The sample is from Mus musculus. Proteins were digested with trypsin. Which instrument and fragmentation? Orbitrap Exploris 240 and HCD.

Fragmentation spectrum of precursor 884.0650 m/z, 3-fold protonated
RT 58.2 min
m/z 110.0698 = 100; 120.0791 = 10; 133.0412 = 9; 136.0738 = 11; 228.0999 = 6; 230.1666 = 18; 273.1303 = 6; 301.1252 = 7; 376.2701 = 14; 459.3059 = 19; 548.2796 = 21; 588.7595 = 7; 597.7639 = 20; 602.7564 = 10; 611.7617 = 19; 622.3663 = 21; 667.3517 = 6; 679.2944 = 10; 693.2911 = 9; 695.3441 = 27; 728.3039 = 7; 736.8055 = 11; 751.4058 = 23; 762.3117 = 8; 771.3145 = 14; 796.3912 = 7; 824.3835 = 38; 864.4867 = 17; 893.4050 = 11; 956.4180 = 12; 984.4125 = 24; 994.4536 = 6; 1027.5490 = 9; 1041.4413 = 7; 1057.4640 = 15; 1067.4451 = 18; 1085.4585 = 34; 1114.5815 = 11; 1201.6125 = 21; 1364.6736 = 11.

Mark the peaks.
y1: 376.2701
b4: 548.2796
b5: 695.3441
b6: 824.3835
b7: 984.4125
b8: 1085.4585
b9++: 611.7617
b10++: 693.2911
b11++: 736.8055
y2-CH4SO: 459.3059
y3-CH4SO: 622.3663
y4-CH4SO: 751.4058
y5-CH4SO: 864.4867
y6-CH4SO: 1027.5490
y7-CH4SO: 1114.5815
y8-CH4SO: 1201.6125
y9-CH4SO: 1364.6736
b8-H2O: 1067.4451
b9-H2O++: 602.7564
b12-H2O++: 771.3145
a5: 667.3517
a6: 796.3912
a7: 956.4180
a8: 1057.4640
HY-CO internal: 273.1303
HY internal: 301.1252
H immonium: 110.0698
F immonium: 120.0791
C(cam) immonium: 133.0412
Y immonium: 136.0738
tag ion: 230.1666

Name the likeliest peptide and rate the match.
[TMT6plex]-GSSSFEC[Carbamidomethyl]THYSSYLEYM[Oxidation]K[TMT6plex] [99%]

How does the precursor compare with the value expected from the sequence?
The calculated m/z is 884.0784, so the error is -15.1 ppm.

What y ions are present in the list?
y1.